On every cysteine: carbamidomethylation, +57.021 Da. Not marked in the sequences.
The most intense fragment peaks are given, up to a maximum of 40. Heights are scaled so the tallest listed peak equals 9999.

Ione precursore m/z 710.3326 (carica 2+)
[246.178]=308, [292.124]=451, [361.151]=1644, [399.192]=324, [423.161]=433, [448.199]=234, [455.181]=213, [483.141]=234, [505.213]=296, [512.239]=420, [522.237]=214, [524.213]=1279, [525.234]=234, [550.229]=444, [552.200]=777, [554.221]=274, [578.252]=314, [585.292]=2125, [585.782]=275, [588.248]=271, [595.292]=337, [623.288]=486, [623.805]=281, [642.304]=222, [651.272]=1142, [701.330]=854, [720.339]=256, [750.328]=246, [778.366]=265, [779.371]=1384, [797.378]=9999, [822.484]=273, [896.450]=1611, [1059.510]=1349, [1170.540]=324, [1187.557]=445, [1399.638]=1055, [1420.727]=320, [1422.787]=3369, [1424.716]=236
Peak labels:
m/z 246.178: y(2)
m/z 585.292: y(5)
m/z 797.378: y(7)
m/z 399.192: y(7)++
m/z 896.450: y(8)
m/z 1059.510: y(9)
m/z 1187.557: y(10)
m/z 361.151: b(3)
m/z 524.213: b(4)
m/z 623.288: b(5)
m/z 720.339: b(6)
m/z 779.371: y(7)-H2O
m/z 1170.540: y(10)-NH3
m/z 585.782: y(10)-NH3++
m/z 595.292: a(5)
m/z 701.330: precursor-H2O++
m/z 522.237: internal MQYV
m/z 552.200: internal PN[Deamidated]SHD
m/z 651.272: internal PN[Deamidated]SHDV
ID: TMQYVPN[Deamidated]SHDVK
Certainty: 0.98
Share of listed intensity explained: 71%
Bonds covered: 7 of 11
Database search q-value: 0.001
Residues whose order the peaks leave open: T1-M2, S8-D10, V11-K12

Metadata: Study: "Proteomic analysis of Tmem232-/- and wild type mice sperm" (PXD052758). Taxonomy: Mus musculus. Sample details: material: sperm from caudal epididymis; time: 8 weeks old; multiplexed genotypes: Tmem232 knockout and wild type. Cleaved with trypsin. Instrument of acquisition: timsTOF Pro. Peaks come from MaxQuant's processed lists, in which most multiply charged fragments are given as 1+.